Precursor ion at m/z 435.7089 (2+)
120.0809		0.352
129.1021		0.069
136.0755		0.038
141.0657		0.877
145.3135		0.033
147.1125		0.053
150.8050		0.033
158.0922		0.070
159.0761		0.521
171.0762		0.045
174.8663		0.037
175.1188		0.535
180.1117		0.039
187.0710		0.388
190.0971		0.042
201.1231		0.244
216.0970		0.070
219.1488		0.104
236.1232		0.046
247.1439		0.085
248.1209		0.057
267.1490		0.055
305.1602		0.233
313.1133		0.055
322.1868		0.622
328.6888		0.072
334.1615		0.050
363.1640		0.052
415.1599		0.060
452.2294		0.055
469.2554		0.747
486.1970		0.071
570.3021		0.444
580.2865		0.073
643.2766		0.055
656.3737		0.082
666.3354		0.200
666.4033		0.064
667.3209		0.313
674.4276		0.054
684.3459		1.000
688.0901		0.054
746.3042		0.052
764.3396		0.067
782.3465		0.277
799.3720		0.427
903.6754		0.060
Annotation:
y1 +R: 175.1188
y2 +F: 322.1868
y3 +F: 469.2554
y4 +T: 570.3021
y5 +N: 684.3459
y6 +D: 799.3720
b2 +AD: 187.0710
y1-NH3: 158.0922
y2-NH3: 305.1602
y3-NH3: 452.2294
y5-H2O: 666.3354
y5-NH3: 667.3209
y5-NH3++: 334.1615
y6-NH3: 782.3465
a2: 159.0761
int(NT): 216.0970
int(NTF): 363.1640
Imm-F: 120.0809
Interpretation: ADNTFFR
Confidence: very strong, 99%
Mods: none
Monoisotopic mass: 869.4032 Da
Error: +0.1 ppm
Bond coverage: 6 of 6
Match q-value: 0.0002
Stretches of unproven order: none

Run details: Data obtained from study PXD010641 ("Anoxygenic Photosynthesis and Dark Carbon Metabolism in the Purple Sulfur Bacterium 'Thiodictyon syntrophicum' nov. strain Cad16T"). Origin (species): Candidatus Thiodictyon syntrophicum str. Cad16. Recorded for this sample: strain: Cad16T; genome: GCA_002813775.1; material: cells from in situ dialysis bag culture; medium: autotrophic Pfennig's medium II; setting: Lake Cadagno chemocline, in situ. Protease used: trypsin. Which instrument and fragmentation? Q Exactive and HCD.